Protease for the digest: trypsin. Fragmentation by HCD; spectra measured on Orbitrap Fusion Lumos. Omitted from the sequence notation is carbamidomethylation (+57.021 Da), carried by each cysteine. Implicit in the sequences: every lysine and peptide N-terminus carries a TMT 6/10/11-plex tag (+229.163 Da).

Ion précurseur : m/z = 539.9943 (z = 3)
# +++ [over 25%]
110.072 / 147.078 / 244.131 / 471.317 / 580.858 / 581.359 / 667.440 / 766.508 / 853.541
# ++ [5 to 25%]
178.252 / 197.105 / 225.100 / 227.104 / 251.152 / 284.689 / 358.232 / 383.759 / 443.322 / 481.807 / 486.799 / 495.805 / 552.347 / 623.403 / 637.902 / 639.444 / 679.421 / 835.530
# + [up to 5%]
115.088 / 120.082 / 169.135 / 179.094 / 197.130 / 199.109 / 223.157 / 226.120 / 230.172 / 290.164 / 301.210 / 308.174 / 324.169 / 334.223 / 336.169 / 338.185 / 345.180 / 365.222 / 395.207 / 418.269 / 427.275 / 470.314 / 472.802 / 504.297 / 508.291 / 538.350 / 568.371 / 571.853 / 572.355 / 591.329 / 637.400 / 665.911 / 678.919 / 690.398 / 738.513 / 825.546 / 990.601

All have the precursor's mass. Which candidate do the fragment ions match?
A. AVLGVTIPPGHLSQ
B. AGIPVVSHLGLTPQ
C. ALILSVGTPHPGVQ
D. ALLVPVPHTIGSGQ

Final answer: B, AGIPVVSHLGLTPQ. Matching the b and y ions to the spectrum gives 2 for A, 15 for B, 2 for C and 2 for D.

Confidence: almost certain, 99%
Matched peaks: y1+ 147.078, y2+ 244.131, y3+ 345.180, b1+ 301.210, b2+ 358.232, b3+ 471.317, b4+ 568.371, b5+ 667.440, b6+ 766.508, b7+ 853.541, b8+ 990.601, b8++ 495.805, b9++ 552.347, b10++ 580.858, b11++ 637.400, y2-H2O+ 226.120, y2-NH3+ 227.104, b7-H2O+ 835.530, b8-H2O++ 486.799, b10-H2O++ 571.853, b12-H2O++ 678.919, a3+ 443.322, a5+ 639.444, a6+ 738.513, a7+ 825.546, int(PV-CO) 169.135, int(SH-CO) 197.105, int(PV) 197.130, int(TP) 199.109, int(HL-CO) 223.157, int(SH) 225.100, int(HL) 251.152, int(HLG) 308.174, int(VSH) 324.169, int(SHL) 338.185, int(SHLG) 395.207, Imm-H 110.072, whole tag 230.172, b10-H2O++ isotope 572.355, b10++ isotope 581.359, b11++ isotope 637.902